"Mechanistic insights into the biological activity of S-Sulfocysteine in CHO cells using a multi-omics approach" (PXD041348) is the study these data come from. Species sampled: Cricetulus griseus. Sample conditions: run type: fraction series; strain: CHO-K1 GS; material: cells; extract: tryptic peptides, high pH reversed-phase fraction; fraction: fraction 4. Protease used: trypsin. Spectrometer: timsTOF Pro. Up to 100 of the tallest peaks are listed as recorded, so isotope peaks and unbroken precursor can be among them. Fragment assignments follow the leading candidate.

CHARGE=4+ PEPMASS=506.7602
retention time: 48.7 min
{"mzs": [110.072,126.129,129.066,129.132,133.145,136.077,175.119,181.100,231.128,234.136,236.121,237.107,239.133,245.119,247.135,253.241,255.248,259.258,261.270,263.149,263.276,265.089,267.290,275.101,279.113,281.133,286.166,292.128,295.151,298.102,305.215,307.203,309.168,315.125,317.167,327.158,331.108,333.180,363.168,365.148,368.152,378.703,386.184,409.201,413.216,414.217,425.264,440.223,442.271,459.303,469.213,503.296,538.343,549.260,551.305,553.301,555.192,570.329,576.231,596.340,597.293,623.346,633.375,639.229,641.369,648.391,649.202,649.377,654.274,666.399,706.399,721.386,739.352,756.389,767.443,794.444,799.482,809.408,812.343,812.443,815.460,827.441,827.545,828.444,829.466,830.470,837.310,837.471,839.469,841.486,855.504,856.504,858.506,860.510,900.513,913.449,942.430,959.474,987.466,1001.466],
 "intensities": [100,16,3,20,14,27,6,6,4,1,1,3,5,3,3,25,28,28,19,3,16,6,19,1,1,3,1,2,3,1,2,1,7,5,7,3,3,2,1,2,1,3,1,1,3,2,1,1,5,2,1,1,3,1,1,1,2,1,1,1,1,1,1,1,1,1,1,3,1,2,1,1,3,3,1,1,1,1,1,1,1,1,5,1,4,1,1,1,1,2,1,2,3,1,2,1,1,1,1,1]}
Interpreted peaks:
| m/z | ion |
|---|---|
| 175.119 | y1 +R |
| 425.264 | y3 +IH |
| 538.343 | y4 +I |
| 666.399 | y5 +Q |
| 829.466 | y6 +Y |
| 900.513 | y7 +A |
| 442.271 | b1 +[TMTpro]-H |
| 570.329 | b2 +Q |
| 641.369 | b3 +A |
| 756.389 | b4 +D |
| 378.703 | b4++ |
| 827.441 | b5 +A |
| 987.466 | b6 +C[Carbamidomethyl] |
| 295.151 | y2-NH3 |
| 649.377 | y5-NH3 |
| 812.443 | y6-NH3 |
| 553.301 | b2-NH3 |
| 623.346 | b3-H2O |
| 809.408 | b5-H2O |
| 292.128 | internal YQ |
| 363.168 | internal AYQ |
| 110.072 | Imm-H |
| 136.077 | Imm-Y |
| 305.215 | cleaved tag |
| 126.129 | reporter |
| 129.132 | reporter |
| 133.145 | reporter |
| 828.444 | b5 iso1 |
| 830.470 | y6 iso1 |
Peptide matches:
  [TMTpro]-HQADAC[Carbamidomethyl]HAYQIIHR: 0.99
Monoisotopic mass: 2023.0131 Da
Protein match: Legumain (Lgmn, G3I1H5)
Species: Cricetulus griseus
Precursor neutral mass: 2023.012 Da
Residues the ladder does not order: I12-H13